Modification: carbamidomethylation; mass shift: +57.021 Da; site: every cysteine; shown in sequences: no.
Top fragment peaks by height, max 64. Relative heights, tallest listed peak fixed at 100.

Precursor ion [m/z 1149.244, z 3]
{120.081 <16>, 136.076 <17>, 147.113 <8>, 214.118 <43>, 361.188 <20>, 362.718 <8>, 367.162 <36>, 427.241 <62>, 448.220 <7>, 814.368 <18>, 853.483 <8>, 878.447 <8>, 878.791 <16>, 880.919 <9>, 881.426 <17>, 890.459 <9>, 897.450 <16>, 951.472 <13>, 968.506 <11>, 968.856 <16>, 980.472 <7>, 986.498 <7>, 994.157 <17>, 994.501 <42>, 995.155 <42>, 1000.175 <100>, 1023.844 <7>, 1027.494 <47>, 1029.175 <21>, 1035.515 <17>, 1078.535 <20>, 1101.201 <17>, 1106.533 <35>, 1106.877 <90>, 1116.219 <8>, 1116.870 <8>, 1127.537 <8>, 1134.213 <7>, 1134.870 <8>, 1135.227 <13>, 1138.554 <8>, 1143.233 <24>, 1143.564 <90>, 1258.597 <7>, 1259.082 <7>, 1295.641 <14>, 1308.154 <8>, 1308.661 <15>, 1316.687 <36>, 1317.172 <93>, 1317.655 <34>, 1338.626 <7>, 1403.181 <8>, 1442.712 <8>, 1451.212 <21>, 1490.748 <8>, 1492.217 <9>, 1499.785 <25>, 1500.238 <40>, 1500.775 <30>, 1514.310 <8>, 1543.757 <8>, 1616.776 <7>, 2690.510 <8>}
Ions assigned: {"y(1)+ +K": 147.113, "y(5)++": 362.718, "y(6)+ +E": 853.483, "y(6)++": 427.241, "y(7)+ +D": 968.506, "y(16)++": 1035.515, "y(21)++": 1316.687, "y(24)++ +PGD": 1451.212, "y(26)+++ +SP": 1029.175, "y(27)++ +F": 1616.776, "y(28)+++ +N": 1116.219, "b(2)+ +VN": 214.118, "b(3)+ +F": 361.188, "b(4)+ +S": 448.220, "b(8)+": 814.368, "y(7)-NH3+": 951.472, "y(21)-NH3++": 1308.154, "y(24)-NH3++": 1442.712, "y(25)-H2O++": 1490.748, "p-H2O+++": 1143.233, "p-NH3+++": 1143.564, "internal-PPGD": 367.162, "imm. F": 120.081, "imm. Y": 136.076, "y(21)-NH3++ isotope": 1308.661}
Putative peptide: VNFSPPGDTNSLFPGTWYLERVDEQHRRK (prob. 0.90)
Theoretical neutral mass: 3444.6963 Da | Bond coverage: 11 of 28 | From protein: Hydroxymethylglutaryl-CoA synthase, mitochondrial (HMGCS2, P54868) | Residues: 474-502 | Order taken from the database: P6-D8, T9-F13, P14-V22, Q25-R28

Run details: Organism of origin: Homo sapiens. Experimental condition: method: Q Exactive, LC-MS/MS. Proteolysis was carried out with trypsin. These are HCD spectra.